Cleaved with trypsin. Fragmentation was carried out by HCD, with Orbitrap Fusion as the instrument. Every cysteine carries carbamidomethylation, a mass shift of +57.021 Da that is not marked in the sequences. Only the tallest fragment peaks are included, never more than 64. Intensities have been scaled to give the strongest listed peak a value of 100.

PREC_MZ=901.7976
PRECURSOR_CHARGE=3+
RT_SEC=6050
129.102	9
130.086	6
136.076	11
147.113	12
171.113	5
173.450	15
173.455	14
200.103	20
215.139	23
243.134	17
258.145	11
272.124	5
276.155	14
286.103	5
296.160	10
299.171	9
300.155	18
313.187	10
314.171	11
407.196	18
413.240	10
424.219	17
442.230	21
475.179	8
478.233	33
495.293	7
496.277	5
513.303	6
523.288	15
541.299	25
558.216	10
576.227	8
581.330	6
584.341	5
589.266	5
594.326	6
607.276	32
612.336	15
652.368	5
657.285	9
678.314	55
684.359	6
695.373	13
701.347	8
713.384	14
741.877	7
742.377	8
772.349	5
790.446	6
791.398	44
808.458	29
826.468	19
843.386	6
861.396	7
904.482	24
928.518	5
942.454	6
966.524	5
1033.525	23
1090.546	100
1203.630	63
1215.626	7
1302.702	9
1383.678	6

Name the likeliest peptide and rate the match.
EIAQVATISANSDTVIGELIAEAMEK
Posterior probability: 0.99
Other possibilities: n/a

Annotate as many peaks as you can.
y1-H2O+ = 129.102; y1-NH3+ = 130.086; y1+ = 147.113; int(VA) = 171.113; int(AQ) = 200.103; a2+ = 215.139; b2+ = 243.134; y2-H2O+ = 258.145; int(AEA) = 272.124; y2+ = 276.155; b3-H2O+ = 296.160; int(AQV) = 299.171; int(IGE) = 300.155; int(IAQ) = 313.187; b3+ = 314.171; y3+ = 407.196; int(IGEL) = 413.240; b4-H2O+ = 424.219; b4+ = 442.230; y4+ = 478.233; a5+ = 513.303; b5-H2O+ = 523.288; b5+ = 541.299; a6+ = 584.341; y5-H2O+ = 589.266; b6-H2O+ = 594.326; y5+ = 607.276; b6+ = 612.336; y6+ = 678.314; b7-H2O+ = 695.373; b7+ = 713.384; y7+ = 791.398; b8-H2O+ = 808.458; b8+ = 826.468; y8+ = 904.482; b10-H2O+ = 966.524; y9+ = 1033.525; y10+ = 1090.546; y11+ = 1203.630; y12+ = 1302.702; b14-H2O+ = 1383.678

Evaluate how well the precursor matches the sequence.
The calculated m/z comes out at 901.7968, for an error of +0.9 ppm.